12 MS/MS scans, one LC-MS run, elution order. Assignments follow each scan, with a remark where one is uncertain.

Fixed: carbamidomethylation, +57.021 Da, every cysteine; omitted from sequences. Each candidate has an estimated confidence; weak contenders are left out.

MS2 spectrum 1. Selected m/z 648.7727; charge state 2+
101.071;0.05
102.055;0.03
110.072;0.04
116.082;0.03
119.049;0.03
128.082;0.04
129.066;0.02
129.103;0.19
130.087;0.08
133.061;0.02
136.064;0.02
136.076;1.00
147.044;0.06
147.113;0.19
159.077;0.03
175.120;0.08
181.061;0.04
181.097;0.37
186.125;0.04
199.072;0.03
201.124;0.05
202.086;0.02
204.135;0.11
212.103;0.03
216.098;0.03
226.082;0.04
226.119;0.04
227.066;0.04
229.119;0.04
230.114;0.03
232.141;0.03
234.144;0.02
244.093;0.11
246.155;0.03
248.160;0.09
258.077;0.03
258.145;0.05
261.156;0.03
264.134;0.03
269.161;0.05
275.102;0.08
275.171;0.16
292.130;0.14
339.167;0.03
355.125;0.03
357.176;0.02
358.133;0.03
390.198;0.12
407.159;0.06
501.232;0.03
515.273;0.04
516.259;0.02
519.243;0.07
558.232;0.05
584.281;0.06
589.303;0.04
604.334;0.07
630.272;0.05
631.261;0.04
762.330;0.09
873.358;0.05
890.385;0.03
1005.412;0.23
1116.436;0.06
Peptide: YQDQNEEDAGK - almost certain, 99%
Mods: none
Molecular formula: C52H77N15O24
Matched intensity: 66%
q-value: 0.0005
Labelled peaks: 136.076 imm Y, 1005.412 y_9, 147.113 y_1, 129.103 y_1-H2O, 275.171 y_3, 292.130 b_2, 390.198 y_4, 204.135 y_2, 244.093 int. QD, 762.330 y_7, 275.102 b_2-NH3, 130.087 y_1-NH3, 519.243 y_5, 407.159 b_3, 1116.436 y_10-NH3, 873.358 y_8-NH3, 101.071 imm Q, 630.272 y_6-H2O, 258.145 y_3-NH3, 558.232 y_10-H2O²⁺, 186.125 y_2-H2O, 631.261 y_6-NH3, 216.098 int. QD-CO, 890.385 y_8, 102.055 imm E, 264.134 a_2, 501.232 y_5-H2O, 358.133 int. DQN, 129.066 int. AG

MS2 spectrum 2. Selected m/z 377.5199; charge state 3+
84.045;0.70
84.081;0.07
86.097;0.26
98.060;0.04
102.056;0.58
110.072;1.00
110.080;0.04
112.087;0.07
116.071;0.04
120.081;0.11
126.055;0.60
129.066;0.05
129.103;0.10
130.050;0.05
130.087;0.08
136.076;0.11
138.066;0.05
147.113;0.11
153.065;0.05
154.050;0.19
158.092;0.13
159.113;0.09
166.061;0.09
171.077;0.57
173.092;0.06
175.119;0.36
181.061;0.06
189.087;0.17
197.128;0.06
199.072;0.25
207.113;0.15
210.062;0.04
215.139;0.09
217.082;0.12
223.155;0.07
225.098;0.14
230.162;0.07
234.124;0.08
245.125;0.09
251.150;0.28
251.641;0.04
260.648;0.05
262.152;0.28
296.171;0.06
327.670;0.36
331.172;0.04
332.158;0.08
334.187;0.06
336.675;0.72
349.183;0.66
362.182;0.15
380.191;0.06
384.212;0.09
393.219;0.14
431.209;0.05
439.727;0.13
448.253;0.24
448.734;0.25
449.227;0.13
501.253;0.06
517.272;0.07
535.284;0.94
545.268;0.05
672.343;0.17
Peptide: ESELHSVSSR - almost certain, 99%
Mods: none
Molecular formula: C45H75N15O19
Matched intensity: 71%
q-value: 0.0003
Labelled peaks: 110.072 imm H, 535.284 y_5, 336.675 y_6²⁺, 84.045 imm E-H2O, 349.183 y_3, 102.056 a_1, 175.119 y_1, 327.670 y_6-H2O²⁺, 262.152 y_2, 251.150 int. LH, 86.097 imm L/I, 448.734 y_8-H2O²⁺, 199.072 b_2-H2O, 448.253 y_4, 189.087 a_2, 672.343 y_6, 362.182 int. ELH-H2O, 225.098 int. HS, 393.219 y_7²⁺, 158.092 y_1-NH3, 449.227 y_8-NH3²⁺, 217.082 b_2, 384.212 y_7-H2O²⁺, 245.125 y_2-NH3, 332.158 y_3-NH3, 517.272 y_5-H2O, 223.155 int. LH-CO, 112.087 imm R-NH3, 501.253 y_9²⁺, 380.191 int. ELH, 331.172 y_3-H2O

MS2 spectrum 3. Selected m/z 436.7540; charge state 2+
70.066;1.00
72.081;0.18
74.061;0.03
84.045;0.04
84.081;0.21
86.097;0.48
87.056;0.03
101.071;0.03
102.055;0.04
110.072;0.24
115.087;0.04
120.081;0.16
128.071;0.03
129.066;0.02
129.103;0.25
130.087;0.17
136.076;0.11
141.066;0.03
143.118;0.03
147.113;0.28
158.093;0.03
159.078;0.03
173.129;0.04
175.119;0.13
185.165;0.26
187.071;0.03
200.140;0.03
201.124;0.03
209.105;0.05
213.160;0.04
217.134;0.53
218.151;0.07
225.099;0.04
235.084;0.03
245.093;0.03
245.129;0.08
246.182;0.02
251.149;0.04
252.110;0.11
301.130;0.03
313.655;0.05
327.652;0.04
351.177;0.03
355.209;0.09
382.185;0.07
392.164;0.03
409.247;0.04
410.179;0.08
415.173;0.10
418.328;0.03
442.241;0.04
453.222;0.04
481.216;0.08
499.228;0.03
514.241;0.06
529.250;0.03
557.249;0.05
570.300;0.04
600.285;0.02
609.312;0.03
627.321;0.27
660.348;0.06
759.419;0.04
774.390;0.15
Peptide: LVNHYVK - almost certain, 98%
Mods: none
Molecular formula: C41H65N11O10
Matched intensity: 44%
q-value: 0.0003
Labelled peaks: 86.097 imm L/I, 147.113 y_1, 627.321 b_5, 185.165 a_2, 129.103 y_1-H2O, 110.072 imm H, 84.081 imm K-NH3, 72.081 imm V, 130.087 y_1-NH3, 136.076 imm Y, 415.173 int. NHY, 514.241 int. VNHY, 660.348 y_5, 213.160 b_2, 409.247 y_3, 759.419 y_6, 351.177 int. VNH, 87.056 imm N, 609.312 b_5-H2O, 246.182 y_2

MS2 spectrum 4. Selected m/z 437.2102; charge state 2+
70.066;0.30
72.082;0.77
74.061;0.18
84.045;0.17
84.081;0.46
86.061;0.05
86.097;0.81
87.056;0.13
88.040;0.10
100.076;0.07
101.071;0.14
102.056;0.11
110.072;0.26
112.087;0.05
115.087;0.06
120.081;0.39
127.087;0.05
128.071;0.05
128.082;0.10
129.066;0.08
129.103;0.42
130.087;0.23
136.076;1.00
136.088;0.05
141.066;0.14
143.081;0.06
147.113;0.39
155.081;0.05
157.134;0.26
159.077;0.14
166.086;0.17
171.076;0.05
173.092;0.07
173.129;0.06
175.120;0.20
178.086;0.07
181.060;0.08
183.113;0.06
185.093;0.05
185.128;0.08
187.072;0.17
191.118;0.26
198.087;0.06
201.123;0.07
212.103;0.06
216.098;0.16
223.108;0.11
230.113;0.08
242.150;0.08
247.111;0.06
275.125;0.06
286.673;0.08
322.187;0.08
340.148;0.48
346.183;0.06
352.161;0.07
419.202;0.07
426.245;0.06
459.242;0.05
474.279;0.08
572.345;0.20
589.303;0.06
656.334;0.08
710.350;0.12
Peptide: YSQNSFK - more likely than not, 80%
Labelled peaks: 136.076 imm Y, 84.081 imm K-NH3, 129.103 y_1-H2O, 120.081 imm F, 147.113 y_1, 130.087 y_1-NH3, 84.045 imm Q-NH3, 101.071 imm Q, 87.056 imm N, 710.350 y_6, 223.108 a_2

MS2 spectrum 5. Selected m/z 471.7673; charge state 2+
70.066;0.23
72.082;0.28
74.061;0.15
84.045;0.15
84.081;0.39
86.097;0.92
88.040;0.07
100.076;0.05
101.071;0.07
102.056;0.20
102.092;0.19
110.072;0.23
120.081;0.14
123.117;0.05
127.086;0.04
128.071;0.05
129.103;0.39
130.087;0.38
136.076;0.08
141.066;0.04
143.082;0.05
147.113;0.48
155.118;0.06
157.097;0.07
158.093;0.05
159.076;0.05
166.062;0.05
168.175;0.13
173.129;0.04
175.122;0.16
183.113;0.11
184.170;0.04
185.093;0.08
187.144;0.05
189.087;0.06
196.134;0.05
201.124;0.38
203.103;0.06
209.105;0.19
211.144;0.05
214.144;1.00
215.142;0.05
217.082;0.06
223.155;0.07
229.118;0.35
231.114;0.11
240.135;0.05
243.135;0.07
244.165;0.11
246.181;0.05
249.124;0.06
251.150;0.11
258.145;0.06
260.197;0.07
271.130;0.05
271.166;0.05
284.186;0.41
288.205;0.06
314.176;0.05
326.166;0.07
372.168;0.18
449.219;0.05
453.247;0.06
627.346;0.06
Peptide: TTLHLTEK - highly likely, 95%
Mods: none
Molecular formula: C41H71N11O14
Matched intensity: 38%
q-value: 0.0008
Labelled peaks: 86.097 imm L/I, 147.113 y_1, 84.081 imm K-NH3, 129.103 y_1-H2O, 130.087 y_1-NH3, 110.072 imm H, 102.056 imm E, 84.045 imm E-H2O, 74.061 a_1, 185.093 b_2-H2O, 453.247 b_4, 627.346 y_5, 258.145 y_2-H2O, 203.103 b_2, 314.176 y_5²⁺

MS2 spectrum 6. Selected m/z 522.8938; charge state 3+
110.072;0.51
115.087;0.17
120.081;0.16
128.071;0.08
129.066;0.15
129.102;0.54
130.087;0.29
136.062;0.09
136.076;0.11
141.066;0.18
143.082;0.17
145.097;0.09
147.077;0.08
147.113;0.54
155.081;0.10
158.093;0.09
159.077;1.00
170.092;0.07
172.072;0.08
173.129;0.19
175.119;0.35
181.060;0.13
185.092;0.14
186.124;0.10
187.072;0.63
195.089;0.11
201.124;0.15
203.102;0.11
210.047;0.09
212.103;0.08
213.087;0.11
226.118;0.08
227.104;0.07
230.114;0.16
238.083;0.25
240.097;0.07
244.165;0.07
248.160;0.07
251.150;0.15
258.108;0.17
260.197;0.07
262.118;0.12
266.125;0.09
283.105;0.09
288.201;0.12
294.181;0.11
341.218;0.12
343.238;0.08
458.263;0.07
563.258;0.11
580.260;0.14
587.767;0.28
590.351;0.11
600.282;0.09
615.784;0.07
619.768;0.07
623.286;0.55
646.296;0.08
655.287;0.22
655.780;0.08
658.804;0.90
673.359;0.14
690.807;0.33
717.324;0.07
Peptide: DAAAARDDAM(ox)ECVR - highly likely, 90%
Mods: oxidation on M10
Molecular formula: C59H99N21O25S2
Matched intensity: 43%
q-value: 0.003
Labelled peaks: 159.077 a_2, 658.804 y_12-CH4SO²⁺, 187.072 b_2, 623.286 y_11-CH4SO²⁺, 175.119 y_1, 690.807 y_12²⁺, 587.767 y_10-CH4SO²⁺, 655.287 y_11²⁺, 258.108 b_3, 230.114 a_3, 563.258 y_4, 158.093 y_1-NH3, 646.296 y_5-CH4SO, 240.097 b_3-H2O, 619.768 y_10²⁺, 717.324 y_13-H2O²⁺

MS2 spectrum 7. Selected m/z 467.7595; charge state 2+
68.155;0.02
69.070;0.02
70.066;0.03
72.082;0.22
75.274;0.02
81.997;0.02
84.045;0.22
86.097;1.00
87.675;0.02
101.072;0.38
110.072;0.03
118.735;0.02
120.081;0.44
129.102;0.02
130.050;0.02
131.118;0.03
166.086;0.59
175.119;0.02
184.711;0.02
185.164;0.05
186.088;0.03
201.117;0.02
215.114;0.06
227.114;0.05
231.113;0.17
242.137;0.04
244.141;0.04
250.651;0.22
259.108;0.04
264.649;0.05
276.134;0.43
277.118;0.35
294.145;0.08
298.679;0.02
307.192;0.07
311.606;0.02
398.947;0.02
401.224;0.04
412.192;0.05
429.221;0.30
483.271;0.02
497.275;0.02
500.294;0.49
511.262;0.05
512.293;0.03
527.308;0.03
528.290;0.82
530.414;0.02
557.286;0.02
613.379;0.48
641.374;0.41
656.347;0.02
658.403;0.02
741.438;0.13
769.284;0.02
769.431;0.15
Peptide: SRGQVIQF - almost certain, 98%
Mods: none
Molecular formula: C41H67N13O12
Matched intensity: 86%
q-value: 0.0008
Labelled peaks: 86.097 imm L/I, 528.290 b_5, 166.086 y_1, 500.294 a_5, 613.379 a_6, 120.081 imm F, 276.134 y_2-H2O, 641.374 b_6, 101.072 imm Q, 277.118 y_2-NH3, 429.221 b_4, 72.082 imm V, 84.045 imm Q-NH3, 769.431 b_7, 741.438 a_7, 294.145 y_2, 215.114 b_4²⁺, 511.262 b_5-NH3, 264.649 b_5²⁺, 412.192 b_4-NH3, 227.114 b_2-NH3, 401.224 a_4, 244.141 b_2, 186.088 int. GQ

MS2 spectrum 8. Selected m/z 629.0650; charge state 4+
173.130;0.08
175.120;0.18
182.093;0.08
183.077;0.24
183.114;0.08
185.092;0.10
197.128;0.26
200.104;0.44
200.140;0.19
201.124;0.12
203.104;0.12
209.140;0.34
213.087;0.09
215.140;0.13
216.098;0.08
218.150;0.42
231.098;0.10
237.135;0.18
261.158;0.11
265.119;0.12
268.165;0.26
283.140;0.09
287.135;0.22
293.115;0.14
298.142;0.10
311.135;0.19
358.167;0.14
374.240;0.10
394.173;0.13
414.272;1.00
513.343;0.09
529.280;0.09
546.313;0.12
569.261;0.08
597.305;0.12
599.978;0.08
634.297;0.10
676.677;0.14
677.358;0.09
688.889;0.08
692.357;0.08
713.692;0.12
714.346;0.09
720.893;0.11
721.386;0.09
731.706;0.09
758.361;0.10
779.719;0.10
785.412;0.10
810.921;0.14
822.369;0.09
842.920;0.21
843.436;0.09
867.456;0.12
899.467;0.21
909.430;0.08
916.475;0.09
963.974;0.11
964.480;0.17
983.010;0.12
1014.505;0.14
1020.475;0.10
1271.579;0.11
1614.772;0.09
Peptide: SAQAQTELDESHRDIM(ox)TAVPVAK - almost certain, 99%
Mods: oxidation on M16
Molecular formula: C104H173N31O39S
Matched intensity: 43%
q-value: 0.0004
Labelled peaks: 414.272 y_4, 218.150 y_2, 268.165 int. AVP, 287.135 b_3, 899.467 y_16²⁺, 842.920 y_15²⁺, 200.140 y_2-H2O, 964.480 y_17²⁺ isotope, 358.167 b_4, 810.921 y_15-CH4SO²⁺, 1014.505 y_18²⁺, 676.677 y_18³⁺, 201.124 y_2-NH3, 720.893 y_13²⁺, 963.974 y_17²⁺, 785.412 y_14²⁺, 677.358 y_12²⁺, 513.343 y_5, 688.889 y_13-CH4SO²⁺, 599.978 y_16³⁺, 569.261 b_6-H2O

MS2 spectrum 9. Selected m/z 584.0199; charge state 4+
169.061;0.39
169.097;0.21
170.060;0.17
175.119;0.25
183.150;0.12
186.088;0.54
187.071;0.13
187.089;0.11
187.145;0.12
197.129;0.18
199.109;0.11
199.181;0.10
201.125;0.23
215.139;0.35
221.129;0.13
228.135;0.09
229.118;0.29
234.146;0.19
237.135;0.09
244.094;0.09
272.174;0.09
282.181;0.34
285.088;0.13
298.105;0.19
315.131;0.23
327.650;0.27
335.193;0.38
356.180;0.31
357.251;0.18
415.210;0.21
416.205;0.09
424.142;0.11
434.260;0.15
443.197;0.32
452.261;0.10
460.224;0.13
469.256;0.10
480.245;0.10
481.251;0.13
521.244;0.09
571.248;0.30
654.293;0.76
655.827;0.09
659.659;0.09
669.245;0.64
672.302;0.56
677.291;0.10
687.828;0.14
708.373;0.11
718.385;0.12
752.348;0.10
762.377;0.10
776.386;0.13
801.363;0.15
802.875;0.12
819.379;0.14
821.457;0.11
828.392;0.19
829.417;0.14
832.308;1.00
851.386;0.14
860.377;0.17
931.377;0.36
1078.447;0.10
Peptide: GQELWDTETM(ox)GHDVFHVTSK - almost certain, 99%
Mods: oxidation on M10
Molecular formula: C101H149N27O35S
Matched intensity: 24%
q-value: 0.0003
Labelled peaks: 186.088 b_2, 169.061 b_2-NH3, 335.193 y_3, 315.131 b_3, 828.392 y_15-CH4SO²⁺, 234.146 y_2, 298.105 b_3-NH3, 860.377 y_15²⁺, 434.260 y_4, 687.828 y_12²⁺, 851.386 y_15-H2O²⁺, 802.875 y_14²⁺, 718.385 y_6, 187.089 b_2 isotope, 752.348 y_13²⁺, 655.827 y_12-CH4SO²⁺

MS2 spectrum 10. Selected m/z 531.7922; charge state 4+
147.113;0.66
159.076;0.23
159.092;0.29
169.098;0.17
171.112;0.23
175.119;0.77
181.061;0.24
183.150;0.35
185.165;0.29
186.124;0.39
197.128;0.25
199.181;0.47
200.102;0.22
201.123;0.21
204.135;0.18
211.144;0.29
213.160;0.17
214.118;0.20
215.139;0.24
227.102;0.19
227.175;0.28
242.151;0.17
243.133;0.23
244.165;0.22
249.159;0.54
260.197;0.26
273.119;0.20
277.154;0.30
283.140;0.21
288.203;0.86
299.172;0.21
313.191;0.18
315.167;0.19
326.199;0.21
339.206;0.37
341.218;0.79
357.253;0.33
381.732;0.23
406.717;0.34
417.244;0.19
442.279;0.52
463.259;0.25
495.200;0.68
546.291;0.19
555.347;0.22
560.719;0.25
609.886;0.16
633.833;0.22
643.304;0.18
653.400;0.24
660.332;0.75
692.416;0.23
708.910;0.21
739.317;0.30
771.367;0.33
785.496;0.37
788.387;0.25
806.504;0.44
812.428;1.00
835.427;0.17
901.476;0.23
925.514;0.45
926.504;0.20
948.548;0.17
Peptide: VIRGEQEIVAQLQNEEIR - almost certain, 99%
Mods: none
Molecular formula: C90H154N28O31
Matched intensity: 32%
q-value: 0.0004
Labelled peaks: 812.428 b_7, 288.203 y_2, 175.119 y_1, 660.332 y_5, 925.514 b_8, 406.717 b_7²⁺, 771.367 y_6-NH3, 185.165 a_2, 463.259 b_8²⁺, 788.387 y_6, 901.476 y_7, 299.172 int. VAQ, 546.291 y_4, 417.244 y_3, 643.304 y_5-NH3, 213.160 b_2

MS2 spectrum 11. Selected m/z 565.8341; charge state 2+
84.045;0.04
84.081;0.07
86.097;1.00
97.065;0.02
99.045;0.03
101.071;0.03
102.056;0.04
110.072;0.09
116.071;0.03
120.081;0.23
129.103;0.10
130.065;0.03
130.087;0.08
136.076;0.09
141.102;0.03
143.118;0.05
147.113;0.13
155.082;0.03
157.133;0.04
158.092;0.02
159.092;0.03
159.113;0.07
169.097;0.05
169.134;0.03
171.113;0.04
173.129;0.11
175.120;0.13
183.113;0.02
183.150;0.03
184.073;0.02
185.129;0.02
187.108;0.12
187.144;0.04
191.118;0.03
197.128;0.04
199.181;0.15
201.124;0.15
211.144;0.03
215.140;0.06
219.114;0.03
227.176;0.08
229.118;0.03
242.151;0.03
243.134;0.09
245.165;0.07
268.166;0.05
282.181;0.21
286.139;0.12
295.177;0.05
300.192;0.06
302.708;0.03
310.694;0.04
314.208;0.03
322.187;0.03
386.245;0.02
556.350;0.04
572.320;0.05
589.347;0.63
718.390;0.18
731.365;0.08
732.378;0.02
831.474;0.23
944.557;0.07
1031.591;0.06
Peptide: VSILEPGIFR - almost certain, 99%
Mods: none
Molecular formula: C53H87N13O14
Matched intensity: 73%
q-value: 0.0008
Labelled peaks: 86.097 imm L/I, 589.347 y_5, 120.081 imm F, 831.474 y_7, 282.181 b_3-H2O, 718.390 y_6, 199.181 int. IL-CO, 201.124 int. SI, 175.120 y_1, 187.108 b_2, 173.129 int. SI-CO, 243.134 int. LE, 227.176 int. IL, 159.113 a_2, 944.557 y_8, 300.192 b_3, 1031.591 y_9, 215.140 int. LE-CO, 268.166 int. PGI, 295.177 y_5²⁺, 143.118 int. GI-CO, 169.097 b_2-H2O, 572.320 y_5-NH3, 171.113 int. GI, 102.056 imm E, 84.045 imm E-H2O, 314.208 int. SIL, 155.082 int. PG, 322.187 y_2, 183.113 int. SI-H2O, 158.092 y_1-NH3

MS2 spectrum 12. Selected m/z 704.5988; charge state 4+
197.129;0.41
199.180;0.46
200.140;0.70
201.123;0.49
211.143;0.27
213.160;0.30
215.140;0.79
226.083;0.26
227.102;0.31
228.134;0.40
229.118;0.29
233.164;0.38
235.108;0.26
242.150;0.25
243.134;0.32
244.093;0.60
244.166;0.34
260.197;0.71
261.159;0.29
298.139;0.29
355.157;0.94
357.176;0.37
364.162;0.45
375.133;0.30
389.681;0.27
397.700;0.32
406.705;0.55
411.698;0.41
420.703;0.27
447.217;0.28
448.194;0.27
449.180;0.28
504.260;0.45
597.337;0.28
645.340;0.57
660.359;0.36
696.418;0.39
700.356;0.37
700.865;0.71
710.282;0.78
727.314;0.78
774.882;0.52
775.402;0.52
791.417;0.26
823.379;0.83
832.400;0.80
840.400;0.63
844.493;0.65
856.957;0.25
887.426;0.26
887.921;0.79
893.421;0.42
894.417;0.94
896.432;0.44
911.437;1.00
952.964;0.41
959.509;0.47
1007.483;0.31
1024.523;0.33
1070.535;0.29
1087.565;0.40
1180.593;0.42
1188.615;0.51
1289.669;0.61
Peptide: QAEHFNIAIQDMQTTQDALRDELK - almost certain, 99%
Mods: none
Molecular formula: C119H191N35O42S
Matched intensity: 75%
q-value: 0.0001
Labelled peaks: 911.437 b_8, 355.157 b_6-H2O²⁺, 894.417 b_8-NH3, 823.379 b_7-NH3, 832.400 y_14²⁺, 887.921 y_15-NH3²⁺, 215.140 int. EL-CO, 710.282 b_6-NH3, 727.314 b_6, 700.865 y_12-NH3²⁺, 260.197 y_2, 200.140 int. NI-CO, 844.493 y_7, 840.400 b_7, 1289.669 y_11, 244.093 int. QD, 645.340 y_11²⁺, 774.882 y_13²⁺, 1188.615 y_10, 959.509 y_8, 364.162 b_6²⁺, 504.260 y_4, 896.432 y_15²⁺, 893.421 b_8-H2O, 952.964 y_16²⁺, 411.698 b_7-H2O²⁺, 228.134 int. NI, 1087.565 y_9, 700.356 y_12-H2O²⁺, 357.176 int. IQD, 660.359 y_5, 1024.523 b_9, 243.134 int. EL, 1007.483 b_9-NH3, 375.133 int. QDM, 1070.535 y_9-NH3, 298.139 b_5-H2O²⁺, 447.217 b_8-H2O²⁺, 449.180 b_4-NH3, 448.194 b_4-H2O, 420.703 b_7²⁺, 887.426 y_15-H2O²⁺, 242.150 int. IQ

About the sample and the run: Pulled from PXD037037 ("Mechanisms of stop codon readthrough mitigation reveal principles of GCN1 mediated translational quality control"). Organisms in this study: Caenorhabditis elegans and Homo sapiens. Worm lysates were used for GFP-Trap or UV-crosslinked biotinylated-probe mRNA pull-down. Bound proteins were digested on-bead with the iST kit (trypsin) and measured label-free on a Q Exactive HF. The proteins were cleaved with trypsin. Setup: Q Exactive HF, HCD.